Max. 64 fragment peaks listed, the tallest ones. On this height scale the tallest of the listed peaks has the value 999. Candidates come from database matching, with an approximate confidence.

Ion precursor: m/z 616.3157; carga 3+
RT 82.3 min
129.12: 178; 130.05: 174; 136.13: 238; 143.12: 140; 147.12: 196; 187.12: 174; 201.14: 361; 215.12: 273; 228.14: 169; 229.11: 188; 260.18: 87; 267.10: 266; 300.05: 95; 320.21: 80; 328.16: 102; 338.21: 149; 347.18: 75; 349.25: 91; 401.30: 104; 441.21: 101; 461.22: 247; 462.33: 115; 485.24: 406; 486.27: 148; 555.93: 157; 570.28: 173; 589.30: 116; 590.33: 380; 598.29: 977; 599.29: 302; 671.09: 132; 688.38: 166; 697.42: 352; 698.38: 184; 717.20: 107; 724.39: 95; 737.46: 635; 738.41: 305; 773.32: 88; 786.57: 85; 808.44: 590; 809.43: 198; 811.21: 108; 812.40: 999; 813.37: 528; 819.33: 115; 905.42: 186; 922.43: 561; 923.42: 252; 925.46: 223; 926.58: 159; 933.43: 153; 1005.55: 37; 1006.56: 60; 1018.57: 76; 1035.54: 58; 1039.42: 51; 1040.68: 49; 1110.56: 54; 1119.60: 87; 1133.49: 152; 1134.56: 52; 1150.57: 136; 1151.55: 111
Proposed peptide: HEAFLVDLNAFENSIK, probability 0.99
Formula: C84H127N21O26
Calculated monoisotopic mass: 1845.9261 Da
Intensity explained: 71%
Backbone bonds with an ion: 14 of 15
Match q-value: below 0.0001
Protein: Spectrin alpha chain, erythrocytic 1 (Spta1, P08032)
Residues: 939-954
Organism: Mus musculus
Residues whose order the peaks leave open: H1-E2
Fragment assignments: y1-H2O at 129.12; y1 at 147.12; y2 at 260.18; b2 at 267.10; b3-H2O at 320.21; b3 at 338.21; y3 at 347.18; b6++ at 349.25; y4 at 461.22; b4 at 485.24; b4 isotope at 486.27; b10++ at 555.93; a5 at 570.28; y5 at 590.33; b5 at 598.29; b5 isotope at 599.29; b6 at 697.42; b6 isotope at 698.38; y6 at 737.46; y6 isotope at 738.41; y7 at 808.44; y7 isotope at 809.43; b7 at 812.40; b7 isotope at 813.37; y8-NH3 at 905.42; y8 at 922.43; y8 isotope at 923.42; b8 at 925.46; b8 isotope at 926.58; y9-NH3 at 1018.57; y9 at 1035.54; b9 at 1039.42; b10 at 1110.56; y10 at 1150.57; y10 isotope at 1151.55

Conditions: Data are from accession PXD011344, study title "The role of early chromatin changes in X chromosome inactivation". The biological source of the sample is Mus musculus. Conditions of this sample: strain: TX1072 female embryonic stem cell line or derived clone; material: embryonic stem cell nuclear extract; extract: anti-FLAG immunoprecipitation, on-bead digest. The protease used was trypsin. MS/MS on Orbitrap Fusion, fragmentation by HCD. Fragments were measured at unit resolution, so match them within 0.5 m/z.